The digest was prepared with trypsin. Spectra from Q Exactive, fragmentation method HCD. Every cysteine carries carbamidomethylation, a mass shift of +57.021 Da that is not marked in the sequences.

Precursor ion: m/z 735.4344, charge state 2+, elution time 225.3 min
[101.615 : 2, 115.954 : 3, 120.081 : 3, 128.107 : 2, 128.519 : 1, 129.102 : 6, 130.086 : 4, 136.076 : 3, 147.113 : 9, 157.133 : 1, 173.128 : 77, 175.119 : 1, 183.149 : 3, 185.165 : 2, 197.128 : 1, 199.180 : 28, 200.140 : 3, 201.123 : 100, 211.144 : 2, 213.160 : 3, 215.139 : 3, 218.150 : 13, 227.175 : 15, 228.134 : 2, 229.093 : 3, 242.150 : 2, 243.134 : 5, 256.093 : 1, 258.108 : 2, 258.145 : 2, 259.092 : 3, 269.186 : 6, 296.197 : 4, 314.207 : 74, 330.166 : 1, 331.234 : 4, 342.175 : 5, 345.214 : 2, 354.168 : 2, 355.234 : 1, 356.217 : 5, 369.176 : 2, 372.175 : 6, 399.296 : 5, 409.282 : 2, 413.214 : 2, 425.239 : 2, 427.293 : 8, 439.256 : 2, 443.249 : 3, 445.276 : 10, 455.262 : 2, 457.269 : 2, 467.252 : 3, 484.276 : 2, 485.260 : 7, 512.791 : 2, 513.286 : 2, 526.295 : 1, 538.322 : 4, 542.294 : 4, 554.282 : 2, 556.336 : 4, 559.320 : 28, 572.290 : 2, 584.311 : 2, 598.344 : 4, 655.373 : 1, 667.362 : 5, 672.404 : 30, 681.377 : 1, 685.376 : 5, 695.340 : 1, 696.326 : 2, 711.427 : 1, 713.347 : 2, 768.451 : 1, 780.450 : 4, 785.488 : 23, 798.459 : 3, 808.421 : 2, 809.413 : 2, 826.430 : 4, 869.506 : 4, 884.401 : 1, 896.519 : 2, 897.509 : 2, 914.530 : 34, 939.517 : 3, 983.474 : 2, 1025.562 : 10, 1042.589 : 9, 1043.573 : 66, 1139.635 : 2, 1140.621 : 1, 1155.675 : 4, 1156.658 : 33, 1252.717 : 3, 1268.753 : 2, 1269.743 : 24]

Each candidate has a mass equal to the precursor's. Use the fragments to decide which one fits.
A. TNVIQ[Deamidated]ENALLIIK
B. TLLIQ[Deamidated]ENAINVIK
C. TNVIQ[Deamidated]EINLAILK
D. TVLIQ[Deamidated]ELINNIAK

D, sequence TVLIQ[Deamidated]ELINNIAK. Matched ions (b and y): 1 for A, 2 for B, 1 for C and 19 for D.

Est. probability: 0.99
Fragment assignments:
129.102: y(1)-H2O
130.086: y(1)-NH3
147.113: y(1)
173.128: a(2)
185.165: internal VL-CO
199.180: internal LI-CO
200.140: y(2)-H2O
201.123: b(2)
213.160: internal VL
215.139: internal IQ[Deamidated]-CO
218.150: y(2)
227.175: internal LI
228.134: internal IN
229.093: internal NN
243.134: internal IQ[Deamidated]
259.092: internal Q[Deamidated]E
296.197: b(3)-H2O
314.207: b(3)
331.234: y(3)
342.175: internal INN
354.168: internal IQ[Deamidated]E-H2O
356.217: internal LIQ[Deamidated]
372.175: internal IQ[Deamidated]E
399.296: a(4)
409.282: b(4)-H2O
413.214: internal NNIA
427.293: b(4)
445.276: y(4)
455.262: internal LINN
485.260: internal LIQ[Deamidated]E
513.286: y(9)-H2O++
538.322: b(5)-H2O
542.294: y(5)-NH3
556.336: b(5)
559.320: y(5)
655.373: y(6)-NH3
667.362: b(6)-H2O
672.404: y(6)
685.376: b(6)
780.450: b(7)-H2O
785.488: y(7)
798.459: b(7)
896.519: y(8)-H2O
897.509: y(8)-NH3
914.530: y(8)
1025.562: y(9)-H2O
1043.573: y(9)
1139.635: b(10)
1156.658: y(10)
1252.717: b(11)
1269.743: y(11)